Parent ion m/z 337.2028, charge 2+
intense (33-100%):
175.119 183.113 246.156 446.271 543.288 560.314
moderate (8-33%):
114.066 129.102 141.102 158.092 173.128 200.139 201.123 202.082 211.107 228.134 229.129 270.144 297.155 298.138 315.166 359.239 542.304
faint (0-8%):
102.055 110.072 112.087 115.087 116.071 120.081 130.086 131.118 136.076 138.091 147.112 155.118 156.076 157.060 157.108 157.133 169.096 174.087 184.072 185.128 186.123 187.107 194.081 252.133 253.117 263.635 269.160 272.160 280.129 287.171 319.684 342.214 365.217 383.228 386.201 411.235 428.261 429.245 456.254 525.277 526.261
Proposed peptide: AGVSLAR [0.60]; something unlisted [0.40]
Ion assignments:
m/z 112.087: imm(R-NH3)
m/z 157.108: y1-H2O
m/z 157.133: int(LA-CO)
m/z 158.092: y1-NH3
m/z 169.096: int(VS-H2O)
m/z 173.128: int(SL-CO)
m/z 175.119: y1
m/z 183.113: int(SL-H2O)
m/z 185.128: int(LA)
m/z 187.107: int(VS)
m/z 200.139: a3
m/z 201.123: int(SL)
m/z 228.134: b3
m/z 229.129: y2-NH3
m/z 246.156: y2
m/z 272.160: int(SLA)
m/z 287.171: a4
m/z 297.155: b4-H2O
m/z 315.166: b4
m/z 342.214: y3-NH3
m/z 359.239: y3
m/z 428.261: y4-H2O
m/z 429.245: y4-NH3
m/z 446.271: y4

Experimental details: The sample was taken from Arabidopsis thaliana. Recorded for this sample: genotype: FER-GFP transgenic; treatment: FER-GFP pull-down. Digested with trypsin. Recorded with HCD fragmentation (instrument: Q Exactive Plus).